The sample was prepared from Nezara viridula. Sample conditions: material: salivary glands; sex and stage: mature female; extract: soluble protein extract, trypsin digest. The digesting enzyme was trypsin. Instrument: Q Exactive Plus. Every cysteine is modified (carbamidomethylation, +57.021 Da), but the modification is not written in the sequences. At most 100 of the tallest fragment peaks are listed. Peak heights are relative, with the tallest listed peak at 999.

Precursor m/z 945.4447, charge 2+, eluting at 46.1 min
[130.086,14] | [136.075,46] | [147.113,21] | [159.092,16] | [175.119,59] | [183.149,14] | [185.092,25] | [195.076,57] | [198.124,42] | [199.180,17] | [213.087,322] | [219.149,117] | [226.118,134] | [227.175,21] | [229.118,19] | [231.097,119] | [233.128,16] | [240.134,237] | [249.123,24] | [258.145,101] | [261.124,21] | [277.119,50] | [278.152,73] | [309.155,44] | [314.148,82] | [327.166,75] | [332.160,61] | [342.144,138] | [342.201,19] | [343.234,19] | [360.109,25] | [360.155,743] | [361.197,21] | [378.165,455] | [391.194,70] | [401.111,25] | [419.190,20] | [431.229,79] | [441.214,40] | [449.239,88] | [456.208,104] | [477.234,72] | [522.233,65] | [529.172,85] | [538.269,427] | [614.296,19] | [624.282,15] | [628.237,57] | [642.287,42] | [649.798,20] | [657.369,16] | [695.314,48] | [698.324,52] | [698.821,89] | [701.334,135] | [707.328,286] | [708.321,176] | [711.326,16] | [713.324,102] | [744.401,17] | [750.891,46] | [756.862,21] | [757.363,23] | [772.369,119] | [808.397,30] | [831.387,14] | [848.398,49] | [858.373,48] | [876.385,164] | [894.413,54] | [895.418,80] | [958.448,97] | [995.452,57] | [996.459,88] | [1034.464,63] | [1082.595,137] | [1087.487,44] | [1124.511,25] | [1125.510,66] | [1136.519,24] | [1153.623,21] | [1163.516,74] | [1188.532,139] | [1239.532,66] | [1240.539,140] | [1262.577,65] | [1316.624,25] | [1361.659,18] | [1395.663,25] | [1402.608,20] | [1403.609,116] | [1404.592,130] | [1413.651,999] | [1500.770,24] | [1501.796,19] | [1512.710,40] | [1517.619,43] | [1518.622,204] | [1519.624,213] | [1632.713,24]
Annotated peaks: y1 +K at 147.113 | y2 +M at 278.152 | y3 +Y at 441.214 | y4 +P at 538.269 | y5 +Y at 701.334 | y6 +A at 772.369 | y7 +W at 958.448 | y8 +E at 1087.487 | y9 +T at 1188.532 | y11 +PQ at 1413.651 | y11++ at 707.328 | y12 +V at 1512.710 | y12++ at 756.862 | b2 +ET at 231.097 | b3 +F at 378.165 | b4 +V at 477.234 | y1-NH3 at 130.086 | y2-NH3 at 261.124 | y10-H2O++ at 649.798 | y11-H2O++ at 698.324 | y11-NH3++ at 698.821 | b2-H2O at 213.087 | b3-H2O at 360.155 | a4 at 449.239 | PQ-CO internal at 198.124 | PQ internal at 226.118 | TF internal at 249.123 | PQT-H2O internal at 309.155 | PQT internal at 327.166 | AYP internal at 332.160 | PQTE internal at 456.208 | PQTEW internal at 642.287 | PQTEWA internal at 713.324 | imm Y at 136.075 | imm W at 159.092 | y12++ isotope at 757.363
Candidates, best first: {"ETFVPQTEWAYPYMK": "99%"}
Modifications: none
Molecular formula: C90H124N18O25S
Monoisotopic mass: 1888.8706 Da
Protein match: Multifunctional fusion protein (NEZAVI_LOCUS13741, A0A9P0HP40)
Order taken from the database: E1-T2, P5-Q6
Further peaks fit a co-eluting peptide: GSLLDYDETSVWMSER [z=2] - y1 at 175.119 | b3 at 258.145 | y3 at 391.194 | y4 at 522.233 | y7 at 894.413 | y10 at 1239.532 | y12 at 1517.619